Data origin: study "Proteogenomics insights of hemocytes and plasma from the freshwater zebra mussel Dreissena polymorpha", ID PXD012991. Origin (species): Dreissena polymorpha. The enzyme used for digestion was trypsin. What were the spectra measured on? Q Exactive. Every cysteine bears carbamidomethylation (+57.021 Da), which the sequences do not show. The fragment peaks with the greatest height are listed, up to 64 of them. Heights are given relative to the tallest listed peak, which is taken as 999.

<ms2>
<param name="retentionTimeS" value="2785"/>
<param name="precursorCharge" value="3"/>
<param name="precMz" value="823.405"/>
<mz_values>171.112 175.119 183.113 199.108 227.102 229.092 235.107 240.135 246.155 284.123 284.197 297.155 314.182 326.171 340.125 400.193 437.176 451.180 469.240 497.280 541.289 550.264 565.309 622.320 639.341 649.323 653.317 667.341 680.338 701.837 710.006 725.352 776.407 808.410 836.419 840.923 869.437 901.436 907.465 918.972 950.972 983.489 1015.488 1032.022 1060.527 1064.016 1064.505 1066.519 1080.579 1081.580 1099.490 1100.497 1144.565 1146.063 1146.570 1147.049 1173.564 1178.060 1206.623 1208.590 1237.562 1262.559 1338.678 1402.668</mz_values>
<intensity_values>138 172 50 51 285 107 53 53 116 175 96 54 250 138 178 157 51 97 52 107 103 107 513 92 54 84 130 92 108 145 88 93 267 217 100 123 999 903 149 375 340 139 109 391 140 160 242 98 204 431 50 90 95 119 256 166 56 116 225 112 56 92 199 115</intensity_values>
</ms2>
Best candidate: LGGGGPEVGEGRPPPGM[Oxidation]AGVDIYNR 0.99
Mods: oxidation on M17 | Intensity explained: 64% | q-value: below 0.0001 | Organism: Dreissena polymorpha | Observed mass: 2467.193 Da
Peak annotations:
171.112: b2
175.119: y1
229.092: internal-GGGG
284.123: internal-GPE
326.171: internal-PEV
400.193: internal-GEGR
550.264: b7-H2O
565.309: y4
639.341: a8
649.323: b8-H2O
653.317: y12++
667.341: b8
680.338: y5
701.837: y13++
776.407: y15-CH4SO++
808.410: y15++
836.419: y7
869.437: y17-CH4SO++
901.436: y17++
907.465: y8
918.972: y18-CH4SO++
950.972: y18++
983.489: y19-CH4SO++
1015.488: y19++
1032.022: y20-CH4SO++
1064.016: y20++
1066.519: b12
1146.063: y24-CH4SO++
1146.570: y24-CH4SO++ isotope
1178.060: y24++
1338.678: y13-CH4SO
1402.668: y13